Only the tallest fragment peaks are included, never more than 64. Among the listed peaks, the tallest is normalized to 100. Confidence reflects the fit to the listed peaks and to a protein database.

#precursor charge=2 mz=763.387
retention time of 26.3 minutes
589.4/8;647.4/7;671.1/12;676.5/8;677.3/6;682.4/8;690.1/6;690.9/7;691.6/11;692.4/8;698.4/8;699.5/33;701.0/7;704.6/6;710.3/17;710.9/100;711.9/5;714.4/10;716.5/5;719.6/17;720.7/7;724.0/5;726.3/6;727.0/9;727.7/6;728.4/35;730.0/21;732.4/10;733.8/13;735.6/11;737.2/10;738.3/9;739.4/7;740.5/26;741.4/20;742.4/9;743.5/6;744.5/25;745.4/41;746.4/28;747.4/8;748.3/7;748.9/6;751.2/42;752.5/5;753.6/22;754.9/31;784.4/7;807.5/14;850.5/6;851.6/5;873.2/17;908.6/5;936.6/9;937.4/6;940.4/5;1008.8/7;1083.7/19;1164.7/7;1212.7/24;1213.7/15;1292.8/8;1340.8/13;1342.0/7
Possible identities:
* K[Carbamidomethyl]KEFEMSNLQSK | 0.45
* KK[Carbamidomethyl]EFEMSNLQSK | 0.25
* [Carbamidomethyl]-KKEFEMSNLQSK | 0.15
Interpreted peaks, assuming the first:
y5+: 589.4
y6+: 676.5
y7+: 807.5
y8+: 936.6
y9+: 1083.7
y10+: 1212.7
y11+: 1340.8
y11++: 671.1
b5+: 719.6
b6+: 850.5
b9+: 1164.7
b10+: 1292.8
a5+: 691.6
b5+ M+1: 720.7
y10+ M+1: 1213.7
y11+ M+1: 1342.0

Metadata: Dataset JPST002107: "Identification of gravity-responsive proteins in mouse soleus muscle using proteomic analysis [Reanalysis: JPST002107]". Organism: Mus musculus. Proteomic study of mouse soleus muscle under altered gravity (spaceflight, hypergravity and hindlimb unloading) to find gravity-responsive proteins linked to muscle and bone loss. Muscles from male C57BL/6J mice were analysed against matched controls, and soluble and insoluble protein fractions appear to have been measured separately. Cleaved with trypsin. Instrument: LTQ Orbitrap Elite (fragmentation by CID). Expect fragment mass errors of up to 0.5 m/z.